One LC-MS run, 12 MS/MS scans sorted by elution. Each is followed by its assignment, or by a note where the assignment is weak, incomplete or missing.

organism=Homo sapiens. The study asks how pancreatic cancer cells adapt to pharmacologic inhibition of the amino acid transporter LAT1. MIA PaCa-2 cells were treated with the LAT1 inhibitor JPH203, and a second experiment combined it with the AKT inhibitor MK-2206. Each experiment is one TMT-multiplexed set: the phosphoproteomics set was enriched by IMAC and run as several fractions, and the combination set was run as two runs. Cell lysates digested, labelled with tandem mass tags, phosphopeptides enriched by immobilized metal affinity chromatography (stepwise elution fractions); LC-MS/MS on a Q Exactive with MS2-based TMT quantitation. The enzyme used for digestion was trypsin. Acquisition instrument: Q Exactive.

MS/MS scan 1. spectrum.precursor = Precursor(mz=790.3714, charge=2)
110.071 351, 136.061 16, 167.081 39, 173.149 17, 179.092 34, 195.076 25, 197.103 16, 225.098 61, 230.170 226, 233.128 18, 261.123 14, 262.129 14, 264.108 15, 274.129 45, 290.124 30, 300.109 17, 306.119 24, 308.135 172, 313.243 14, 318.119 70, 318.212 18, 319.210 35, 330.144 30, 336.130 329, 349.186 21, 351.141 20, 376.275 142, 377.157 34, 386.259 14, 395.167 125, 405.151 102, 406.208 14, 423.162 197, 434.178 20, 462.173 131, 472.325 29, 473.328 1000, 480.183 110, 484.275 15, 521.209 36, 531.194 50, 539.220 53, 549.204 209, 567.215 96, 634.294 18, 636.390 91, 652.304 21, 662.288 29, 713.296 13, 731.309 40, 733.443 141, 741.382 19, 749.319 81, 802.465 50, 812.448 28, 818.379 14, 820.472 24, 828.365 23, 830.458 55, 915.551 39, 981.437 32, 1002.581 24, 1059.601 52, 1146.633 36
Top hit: unassigned

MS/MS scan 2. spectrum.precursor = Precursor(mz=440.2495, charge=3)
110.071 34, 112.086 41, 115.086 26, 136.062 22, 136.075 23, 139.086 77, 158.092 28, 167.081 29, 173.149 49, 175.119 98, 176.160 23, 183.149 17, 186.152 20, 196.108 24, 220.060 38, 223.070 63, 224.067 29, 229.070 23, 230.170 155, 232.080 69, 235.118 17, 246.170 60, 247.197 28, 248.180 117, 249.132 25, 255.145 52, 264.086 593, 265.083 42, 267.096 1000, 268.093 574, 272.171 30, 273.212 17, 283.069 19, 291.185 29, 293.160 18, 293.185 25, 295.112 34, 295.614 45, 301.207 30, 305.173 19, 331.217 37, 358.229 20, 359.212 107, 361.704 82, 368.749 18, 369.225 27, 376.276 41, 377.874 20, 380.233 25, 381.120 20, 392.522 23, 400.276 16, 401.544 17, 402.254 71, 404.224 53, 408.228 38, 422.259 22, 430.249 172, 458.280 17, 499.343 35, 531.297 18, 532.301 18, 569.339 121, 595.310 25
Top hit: unidentified

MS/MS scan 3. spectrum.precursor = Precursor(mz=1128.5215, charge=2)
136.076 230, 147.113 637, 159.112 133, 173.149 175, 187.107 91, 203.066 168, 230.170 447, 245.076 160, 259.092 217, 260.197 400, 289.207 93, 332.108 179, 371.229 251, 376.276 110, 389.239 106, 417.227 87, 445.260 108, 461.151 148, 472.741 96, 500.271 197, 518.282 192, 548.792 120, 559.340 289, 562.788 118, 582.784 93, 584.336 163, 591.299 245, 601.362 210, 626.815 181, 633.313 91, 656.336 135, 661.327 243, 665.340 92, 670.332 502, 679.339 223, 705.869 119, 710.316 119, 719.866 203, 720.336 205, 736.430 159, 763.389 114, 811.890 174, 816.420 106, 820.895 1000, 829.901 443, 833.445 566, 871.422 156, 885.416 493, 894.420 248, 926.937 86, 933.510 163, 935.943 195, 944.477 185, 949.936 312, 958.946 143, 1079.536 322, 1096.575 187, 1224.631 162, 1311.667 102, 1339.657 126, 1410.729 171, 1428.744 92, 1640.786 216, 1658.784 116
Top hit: unidentified

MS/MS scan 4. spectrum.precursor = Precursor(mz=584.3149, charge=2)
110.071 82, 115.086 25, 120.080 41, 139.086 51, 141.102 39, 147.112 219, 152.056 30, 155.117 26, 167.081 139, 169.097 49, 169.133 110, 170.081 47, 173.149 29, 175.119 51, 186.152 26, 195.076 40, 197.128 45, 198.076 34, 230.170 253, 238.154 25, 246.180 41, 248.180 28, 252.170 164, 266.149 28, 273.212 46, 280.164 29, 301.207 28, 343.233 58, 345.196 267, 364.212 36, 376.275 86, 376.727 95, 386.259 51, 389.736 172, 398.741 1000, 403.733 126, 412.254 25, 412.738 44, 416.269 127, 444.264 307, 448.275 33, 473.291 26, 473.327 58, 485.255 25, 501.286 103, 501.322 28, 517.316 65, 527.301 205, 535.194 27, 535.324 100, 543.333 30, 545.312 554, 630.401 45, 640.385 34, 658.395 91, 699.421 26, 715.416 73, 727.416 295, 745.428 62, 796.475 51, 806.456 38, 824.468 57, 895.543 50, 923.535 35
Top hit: not identified

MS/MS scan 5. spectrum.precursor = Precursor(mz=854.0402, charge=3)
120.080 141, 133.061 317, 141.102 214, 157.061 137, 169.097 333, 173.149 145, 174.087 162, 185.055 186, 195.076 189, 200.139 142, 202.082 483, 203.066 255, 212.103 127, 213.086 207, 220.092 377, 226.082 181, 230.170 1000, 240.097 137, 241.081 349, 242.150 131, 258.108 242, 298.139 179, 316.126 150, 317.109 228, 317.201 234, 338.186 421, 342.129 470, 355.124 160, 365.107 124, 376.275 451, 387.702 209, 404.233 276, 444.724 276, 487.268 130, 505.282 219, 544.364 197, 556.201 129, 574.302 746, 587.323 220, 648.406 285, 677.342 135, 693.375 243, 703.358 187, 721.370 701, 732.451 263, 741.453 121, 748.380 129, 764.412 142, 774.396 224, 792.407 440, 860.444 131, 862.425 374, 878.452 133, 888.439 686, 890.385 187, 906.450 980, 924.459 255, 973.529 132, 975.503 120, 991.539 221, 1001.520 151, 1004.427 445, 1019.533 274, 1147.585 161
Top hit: not identified

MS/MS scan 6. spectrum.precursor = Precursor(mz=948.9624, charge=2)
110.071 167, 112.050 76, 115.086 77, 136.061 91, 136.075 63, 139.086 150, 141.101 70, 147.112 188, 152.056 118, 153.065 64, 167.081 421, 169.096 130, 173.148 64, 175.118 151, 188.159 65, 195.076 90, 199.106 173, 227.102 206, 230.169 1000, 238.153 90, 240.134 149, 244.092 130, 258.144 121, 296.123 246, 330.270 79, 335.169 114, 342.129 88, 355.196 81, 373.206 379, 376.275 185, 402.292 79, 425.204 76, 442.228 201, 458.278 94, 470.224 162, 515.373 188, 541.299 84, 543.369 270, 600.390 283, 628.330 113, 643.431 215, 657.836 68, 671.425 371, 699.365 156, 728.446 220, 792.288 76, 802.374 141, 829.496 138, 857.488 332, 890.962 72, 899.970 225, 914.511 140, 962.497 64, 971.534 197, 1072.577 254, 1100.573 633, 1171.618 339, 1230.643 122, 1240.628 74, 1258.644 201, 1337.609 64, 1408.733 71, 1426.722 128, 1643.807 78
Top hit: not identified

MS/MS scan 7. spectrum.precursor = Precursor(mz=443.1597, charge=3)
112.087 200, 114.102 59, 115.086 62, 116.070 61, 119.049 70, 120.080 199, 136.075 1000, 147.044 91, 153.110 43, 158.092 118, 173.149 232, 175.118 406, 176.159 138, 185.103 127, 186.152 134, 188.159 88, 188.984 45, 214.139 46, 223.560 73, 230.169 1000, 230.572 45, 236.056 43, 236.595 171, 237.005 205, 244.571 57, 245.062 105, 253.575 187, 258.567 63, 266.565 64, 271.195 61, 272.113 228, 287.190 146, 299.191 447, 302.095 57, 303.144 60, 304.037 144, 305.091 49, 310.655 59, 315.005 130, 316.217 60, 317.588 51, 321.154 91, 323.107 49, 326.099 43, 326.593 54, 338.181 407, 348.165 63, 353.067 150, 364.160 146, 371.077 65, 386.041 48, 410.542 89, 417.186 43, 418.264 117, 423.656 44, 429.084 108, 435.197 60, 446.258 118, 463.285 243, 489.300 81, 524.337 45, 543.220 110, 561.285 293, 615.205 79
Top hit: no confident match

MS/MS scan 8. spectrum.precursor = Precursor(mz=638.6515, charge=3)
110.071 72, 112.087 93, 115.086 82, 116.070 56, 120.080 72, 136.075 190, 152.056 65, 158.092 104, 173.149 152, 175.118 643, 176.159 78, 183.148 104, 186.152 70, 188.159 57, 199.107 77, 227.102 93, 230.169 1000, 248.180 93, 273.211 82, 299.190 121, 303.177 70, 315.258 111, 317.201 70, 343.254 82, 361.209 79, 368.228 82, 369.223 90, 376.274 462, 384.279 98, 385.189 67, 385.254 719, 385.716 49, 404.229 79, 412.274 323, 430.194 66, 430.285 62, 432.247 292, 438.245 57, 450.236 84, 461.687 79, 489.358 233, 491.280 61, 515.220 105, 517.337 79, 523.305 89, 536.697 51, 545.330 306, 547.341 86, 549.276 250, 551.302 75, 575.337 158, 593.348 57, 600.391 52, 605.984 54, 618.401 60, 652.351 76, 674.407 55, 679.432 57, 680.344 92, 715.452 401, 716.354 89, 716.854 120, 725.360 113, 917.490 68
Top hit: [TMT6plex]-IS[Phospho]YVQDENRDPIR (about even, 55%)
Assignments:
110.071 72 "?", 112.087 93 "Imm-R-NH3", 115.086 82 "?", 116.070 56 "?", 120.080 72 "?", 136.075 190 "Imm-Y", 152.056 65 "?", 158.092 104 "y1-NH3", 173.149 152 "?", 175.118 643 "y1", 176.159 78 "?", 183.148 104 "?", 186.152 70 "?", 188.159 57 "?", 199.107 77 "?", 227.102 93 "?", 230.169 1000 "cleaved tag", 248.180 93 "?", 273.211 82 "?", 299.190 121 "?", 303.177 70 "?", 315.258 111 "a1", 317.201 70 "?", 343.254 82 "b1", 361.209 79 "?", 368.228 82 "y3-NH3", 369.223 90 "?", 376.274 462 "?", 384.279 98 "?", 385.189 67 "?", 385.254 719 "y3", 385.716 49 "y6²⁺", 404.229 79 "?", 412.274 323 "b2-H3PO4", 430.194 66 "?", 430.285 62 "?", 432.247 292 "?", 438.245 57 "?", 450.236 84 "y7²⁺", 461.687 79 "?", 489.358 233 "?", 491.280 61 "?", 515.220 105 "internal DENR", 517.337 79 "?", 523.305 89 "?", 536.697 51 "?", 545.330 306 "?", 547.341 86 "?", 549.276 250 "?", 551.302 75 "?", 575.337 158 "b3-H3PO4", 593.348 57 "?", 600.391 52 "?", 605.984 54 "parent-H3PO4³⁺", 618.401 60 "?", 652.351 76 "?", 674.407 55 "b4-H3PO4", 679.432 57 "?", 680.344 92 "?", 715.452 401 "?", 716.354 89 "b10-H3PO4²⁺", 716.854 120 "b10-H3PO4²⁺ M+1", 725.360 113 "?", 917.490 68 "b6-H3PO4"

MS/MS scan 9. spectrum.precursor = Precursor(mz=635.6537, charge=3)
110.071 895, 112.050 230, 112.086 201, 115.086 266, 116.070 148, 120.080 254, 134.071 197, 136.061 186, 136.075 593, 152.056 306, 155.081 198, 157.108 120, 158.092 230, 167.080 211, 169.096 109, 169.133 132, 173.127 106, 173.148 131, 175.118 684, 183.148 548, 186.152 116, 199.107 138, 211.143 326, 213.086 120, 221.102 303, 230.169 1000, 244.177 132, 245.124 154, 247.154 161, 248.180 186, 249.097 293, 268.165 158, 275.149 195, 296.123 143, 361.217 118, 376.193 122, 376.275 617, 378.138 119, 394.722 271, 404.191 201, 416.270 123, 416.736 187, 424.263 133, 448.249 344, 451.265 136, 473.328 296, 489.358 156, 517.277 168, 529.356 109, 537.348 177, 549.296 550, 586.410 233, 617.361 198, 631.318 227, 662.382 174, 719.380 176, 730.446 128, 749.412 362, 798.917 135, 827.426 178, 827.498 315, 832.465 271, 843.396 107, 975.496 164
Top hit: unknown

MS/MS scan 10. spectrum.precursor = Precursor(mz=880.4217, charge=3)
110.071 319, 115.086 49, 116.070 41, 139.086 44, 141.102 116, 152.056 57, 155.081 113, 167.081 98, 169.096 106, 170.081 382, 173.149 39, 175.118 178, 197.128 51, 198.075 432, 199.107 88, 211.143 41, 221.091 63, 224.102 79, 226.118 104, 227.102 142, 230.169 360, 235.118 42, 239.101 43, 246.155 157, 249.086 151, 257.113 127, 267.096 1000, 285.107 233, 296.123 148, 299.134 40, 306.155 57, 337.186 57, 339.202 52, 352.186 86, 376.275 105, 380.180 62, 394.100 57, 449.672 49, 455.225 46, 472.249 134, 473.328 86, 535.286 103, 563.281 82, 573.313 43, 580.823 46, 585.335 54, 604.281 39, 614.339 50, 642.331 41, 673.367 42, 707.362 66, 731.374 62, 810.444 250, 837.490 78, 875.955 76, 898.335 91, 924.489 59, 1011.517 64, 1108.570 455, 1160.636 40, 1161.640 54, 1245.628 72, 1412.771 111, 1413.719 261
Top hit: no confident match

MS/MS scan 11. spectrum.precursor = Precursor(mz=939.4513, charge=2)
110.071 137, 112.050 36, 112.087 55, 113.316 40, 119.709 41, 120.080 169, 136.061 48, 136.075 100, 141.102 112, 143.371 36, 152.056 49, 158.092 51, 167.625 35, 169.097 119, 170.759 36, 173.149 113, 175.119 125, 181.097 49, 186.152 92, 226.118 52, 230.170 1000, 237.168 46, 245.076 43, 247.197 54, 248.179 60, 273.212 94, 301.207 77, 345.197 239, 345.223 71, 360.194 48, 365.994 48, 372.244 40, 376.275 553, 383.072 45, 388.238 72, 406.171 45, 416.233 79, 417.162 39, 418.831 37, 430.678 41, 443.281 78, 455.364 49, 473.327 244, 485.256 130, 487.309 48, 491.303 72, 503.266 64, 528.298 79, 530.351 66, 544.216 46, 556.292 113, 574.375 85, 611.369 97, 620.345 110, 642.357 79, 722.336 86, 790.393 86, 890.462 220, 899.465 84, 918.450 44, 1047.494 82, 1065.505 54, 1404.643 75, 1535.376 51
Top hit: no peptide assigned

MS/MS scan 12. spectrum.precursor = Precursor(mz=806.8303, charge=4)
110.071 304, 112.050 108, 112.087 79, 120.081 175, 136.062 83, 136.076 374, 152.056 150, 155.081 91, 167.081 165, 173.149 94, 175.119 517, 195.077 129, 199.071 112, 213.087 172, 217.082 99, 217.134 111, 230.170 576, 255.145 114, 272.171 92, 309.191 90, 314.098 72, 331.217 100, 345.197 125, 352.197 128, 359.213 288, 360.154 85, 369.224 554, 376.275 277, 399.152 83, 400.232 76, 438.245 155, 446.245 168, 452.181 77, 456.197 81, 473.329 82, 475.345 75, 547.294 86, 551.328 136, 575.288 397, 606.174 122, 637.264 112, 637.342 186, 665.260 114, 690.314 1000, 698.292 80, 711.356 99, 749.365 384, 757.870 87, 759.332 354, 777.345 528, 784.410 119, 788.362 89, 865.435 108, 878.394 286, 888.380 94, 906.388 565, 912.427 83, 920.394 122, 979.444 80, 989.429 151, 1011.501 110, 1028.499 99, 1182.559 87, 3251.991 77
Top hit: none found